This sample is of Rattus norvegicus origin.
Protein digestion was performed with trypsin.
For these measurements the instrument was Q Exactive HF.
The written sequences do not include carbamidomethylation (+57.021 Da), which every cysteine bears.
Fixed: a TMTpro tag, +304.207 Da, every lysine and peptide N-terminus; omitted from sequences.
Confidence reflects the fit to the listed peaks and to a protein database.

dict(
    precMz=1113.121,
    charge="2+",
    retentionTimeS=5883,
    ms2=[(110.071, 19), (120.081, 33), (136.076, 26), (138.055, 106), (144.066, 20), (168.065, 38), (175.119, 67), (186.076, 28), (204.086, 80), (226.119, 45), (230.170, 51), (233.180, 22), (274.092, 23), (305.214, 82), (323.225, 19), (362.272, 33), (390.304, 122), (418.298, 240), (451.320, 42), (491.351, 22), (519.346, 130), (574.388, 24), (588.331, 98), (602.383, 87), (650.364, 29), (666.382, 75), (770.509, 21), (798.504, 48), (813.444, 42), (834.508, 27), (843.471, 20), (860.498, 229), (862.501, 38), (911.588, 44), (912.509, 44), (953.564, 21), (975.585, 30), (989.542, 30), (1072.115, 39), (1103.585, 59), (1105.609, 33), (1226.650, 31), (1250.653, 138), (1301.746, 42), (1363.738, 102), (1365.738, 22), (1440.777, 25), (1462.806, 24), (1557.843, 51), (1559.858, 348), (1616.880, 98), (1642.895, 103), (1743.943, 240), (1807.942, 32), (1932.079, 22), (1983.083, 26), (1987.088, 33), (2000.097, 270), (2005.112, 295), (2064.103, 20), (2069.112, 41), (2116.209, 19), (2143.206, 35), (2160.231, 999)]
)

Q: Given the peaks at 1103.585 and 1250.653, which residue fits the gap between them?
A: The match is phenylalanine (F): gap 147.068, residue mass 147.068.

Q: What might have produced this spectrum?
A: {"ITM[+15.9949]PVIFNEPLSFLQR": "confident, 99%"}

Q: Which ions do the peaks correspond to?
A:
120.081 immonium F
175.119 y1
305.214 intact tag
390.304 a1
418.298 b1
491.351 a2
519.346 b2
602.383 b3-CH4SO
650.364 y5
666.382 b3
798.504 b5-CH4SO
834.508 a5
843.471 y7-NH3
860.498 y7
862.501 b5
911.588 b6-CH4SO
975.585 b6
989.542 y8
1103.585 y9
1250.653 y10
1301.746 b9-CH4SO
1363.738 y11
1365.738 b9
1462.806 b10
1559.858 y13
1642.895 y14-CH4SO
1743.943 y15-CH4SO
1807.942 y15

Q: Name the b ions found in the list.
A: b1, b2, b3, b5, b6, b9 and b10.

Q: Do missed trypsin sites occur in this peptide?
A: No site was missed.

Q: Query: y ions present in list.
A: y1, y5, y7, y8, y9, y10, y11, y13 and y15.

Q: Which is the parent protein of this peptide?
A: Oxysterol-binding protein-related protein 1 (Osbpl1a, Q8K4M9), residues 564 to 579.